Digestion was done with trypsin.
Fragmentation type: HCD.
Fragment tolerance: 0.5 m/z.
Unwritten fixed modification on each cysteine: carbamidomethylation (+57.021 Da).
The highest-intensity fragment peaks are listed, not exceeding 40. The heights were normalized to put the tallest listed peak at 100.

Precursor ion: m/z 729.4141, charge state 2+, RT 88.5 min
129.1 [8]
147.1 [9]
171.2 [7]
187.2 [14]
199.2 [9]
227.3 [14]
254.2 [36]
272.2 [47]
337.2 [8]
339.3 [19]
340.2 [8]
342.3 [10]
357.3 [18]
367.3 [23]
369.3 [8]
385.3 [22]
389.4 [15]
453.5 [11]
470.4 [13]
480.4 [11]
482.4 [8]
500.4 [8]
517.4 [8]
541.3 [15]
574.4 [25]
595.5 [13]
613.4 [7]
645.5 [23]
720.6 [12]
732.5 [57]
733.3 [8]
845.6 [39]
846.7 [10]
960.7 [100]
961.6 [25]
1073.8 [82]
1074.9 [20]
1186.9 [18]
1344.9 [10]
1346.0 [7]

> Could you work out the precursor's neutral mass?
The m/z less the proton mass (1.00728), all multiplied by 2, is 1456.814 Da.

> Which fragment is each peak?
147.1: y1, 389.4: y3, 517.4: y4, 574.4: y5, 645.5: y6, 732.5: y7, 845.6: y8, 960.7: y9, 1073.8: y10, 1186.9: y11, 1344.9: y13, 171.2: b2, 272.2: b3, 385.3: b4, 613.4: b6, 129.1: y1-H2O, 500.4: y4-NH3, 254.2: b3-H2O, 367.3: b4-H2O, 480.4: b5-H2O, 595.5: b6-H2O, 357.3: a4, 470.4: a5, 720.6: parent-H2O++, 733.3: y7 13C, 846.7: y8 13C, 961.6: y9 13C, 1074.9: y10 13C, 1346.0: y13 13C

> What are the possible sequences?
IGTLLDLSAGQLEK (near certain)

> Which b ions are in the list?
b2, b3, b4 and b6.

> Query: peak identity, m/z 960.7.
The peak at m/z 960.7 is y9: the last 9 residues (DLSAGQLEK), charge 1+.

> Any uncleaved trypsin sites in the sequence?
None present.